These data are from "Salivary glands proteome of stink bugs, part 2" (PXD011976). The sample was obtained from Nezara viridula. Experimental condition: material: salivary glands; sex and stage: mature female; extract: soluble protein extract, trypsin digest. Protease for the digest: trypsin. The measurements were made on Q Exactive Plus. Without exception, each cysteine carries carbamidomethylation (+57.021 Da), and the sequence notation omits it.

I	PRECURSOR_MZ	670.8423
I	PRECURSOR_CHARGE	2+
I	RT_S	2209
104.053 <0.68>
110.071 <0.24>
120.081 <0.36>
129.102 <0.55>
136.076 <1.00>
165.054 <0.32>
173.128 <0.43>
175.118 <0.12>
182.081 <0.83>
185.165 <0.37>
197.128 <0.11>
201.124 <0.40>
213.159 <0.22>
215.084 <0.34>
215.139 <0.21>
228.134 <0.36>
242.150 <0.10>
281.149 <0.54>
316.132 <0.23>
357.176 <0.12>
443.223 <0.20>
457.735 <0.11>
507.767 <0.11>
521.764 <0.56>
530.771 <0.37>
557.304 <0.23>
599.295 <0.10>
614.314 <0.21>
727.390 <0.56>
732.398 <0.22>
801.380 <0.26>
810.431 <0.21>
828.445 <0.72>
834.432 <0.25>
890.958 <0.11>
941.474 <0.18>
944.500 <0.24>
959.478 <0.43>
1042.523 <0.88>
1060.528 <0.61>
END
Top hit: AGIDKELTMTVY
Assignment confidence: secure
Modifications: none; Molecular formula: C59H97N13O20S; Calculated mass: 1339.6694 Da; Mass error: +0.5 ppm; Matched intensity: 65%; Backbone bonds with an ion: 8 of 11; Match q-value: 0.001; Protein match: PDZ GRASP-type domain-containing protein (NEZAVI_LOCUS12214, A0A9P0MT65); Position in protein: 61-72; Organism: Nezara viridula; Precursor neutral mass: 1339.670 Da; Specificity: one end was not made by the enzyme; Stretches of unproven order: A1-I3, K5-E6
Marked peaks: 136.076 = imm. Y; 1042.523 = b10-H2O; 182.081 = y1; 828.445 = b8; 104.053 = imm. M; 1060.528 = b10; 521.764 = b10-H2O++; 727.390 = b7; 281.149 = y2; 173.128 = internal TV-CO; 959.478 = b9; 201.124 = internal TV; 530.771 = b10++; 614.314 = b6; 810.431 = b8-H2O; 215.139 = internal LT; 941.474 = b9-H2O; 357.176 = b4; 197.128 = internal LT-H2O; 242.150 = b3